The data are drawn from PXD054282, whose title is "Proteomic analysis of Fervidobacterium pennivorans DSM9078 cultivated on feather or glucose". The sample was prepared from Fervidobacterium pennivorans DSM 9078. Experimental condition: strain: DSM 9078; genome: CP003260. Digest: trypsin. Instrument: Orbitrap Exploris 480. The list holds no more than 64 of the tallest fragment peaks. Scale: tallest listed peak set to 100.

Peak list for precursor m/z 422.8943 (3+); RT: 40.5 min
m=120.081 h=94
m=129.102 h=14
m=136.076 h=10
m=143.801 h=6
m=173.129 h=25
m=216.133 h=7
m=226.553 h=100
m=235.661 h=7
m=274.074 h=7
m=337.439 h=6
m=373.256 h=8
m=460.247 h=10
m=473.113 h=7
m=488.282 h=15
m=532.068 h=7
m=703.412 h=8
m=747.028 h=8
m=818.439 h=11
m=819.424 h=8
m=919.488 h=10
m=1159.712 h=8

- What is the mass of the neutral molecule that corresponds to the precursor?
  1265.661 Da, calculated as (m/z − 1.00728) × 3.

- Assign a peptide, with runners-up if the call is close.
  FSITDSKDVVR, 0.99

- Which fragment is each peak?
  120.081: imm F, 216.133: internal-SK, 373.256: y(3)+, 460.247: y(8)++, 488.282: y(4)+, 703.412: y(6)+, 818.439: y(7)+, 919.488: y(8)+

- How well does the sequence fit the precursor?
  Theoretical m/z 422.8945; mass error -0.4 ppm.

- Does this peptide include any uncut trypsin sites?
  1 (after K7).